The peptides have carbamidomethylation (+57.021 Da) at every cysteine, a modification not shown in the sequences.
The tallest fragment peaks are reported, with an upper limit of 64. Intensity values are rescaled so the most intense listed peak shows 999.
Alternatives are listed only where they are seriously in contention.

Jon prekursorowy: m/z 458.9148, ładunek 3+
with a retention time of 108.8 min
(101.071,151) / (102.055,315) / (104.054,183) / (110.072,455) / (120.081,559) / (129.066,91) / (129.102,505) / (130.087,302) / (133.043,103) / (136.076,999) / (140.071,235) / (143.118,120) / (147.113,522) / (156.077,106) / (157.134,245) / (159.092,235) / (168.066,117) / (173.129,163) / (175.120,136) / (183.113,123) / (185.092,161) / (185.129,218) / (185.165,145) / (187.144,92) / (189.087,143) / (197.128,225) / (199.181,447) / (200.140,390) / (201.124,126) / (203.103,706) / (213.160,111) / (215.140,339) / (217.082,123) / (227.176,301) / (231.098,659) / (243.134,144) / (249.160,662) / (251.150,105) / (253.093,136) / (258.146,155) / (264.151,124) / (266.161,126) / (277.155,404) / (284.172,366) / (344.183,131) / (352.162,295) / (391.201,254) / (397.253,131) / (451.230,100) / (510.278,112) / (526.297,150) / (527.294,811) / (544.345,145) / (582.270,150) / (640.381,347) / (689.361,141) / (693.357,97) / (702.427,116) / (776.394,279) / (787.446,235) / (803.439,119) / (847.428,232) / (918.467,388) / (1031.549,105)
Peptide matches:
1. TQ[Deamidated]ILAASYELHK - 99%
Mods: deamidation on Q2; Molecular formula: C62H99N15O20; Theoretical neutral mass: 1373.7191 Da; Precursor error: +2.5 ppm; Matched intensity: 40%; From protein: Spectrin beta chain, non-erythrocytic 1 (SPTBN1, Q01082); Measured neutral mass: 1373.723 Da
Assigned peaks:
136.076	imm. Y
203.103	a2
231.098	b2
147.113	y1
129.102	y1-H2O
110.072	imm. H
918.467	y8
284.172	y2
102.055	imm. E
130.087	y1-NH3
776.394	y6
847.428	y7
526.297	y4
689.361	y5
344.183	b3
397.253	y3
266.161	y2-H2O
1031.549	y9

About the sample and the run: Source species: Homo sapiens. Experimental condition: material: cells; extract: HLA class I bound peptides (immunoprecipitation); fraction: SCX fraction 2. Spectra were acquired by HCD fragmentation.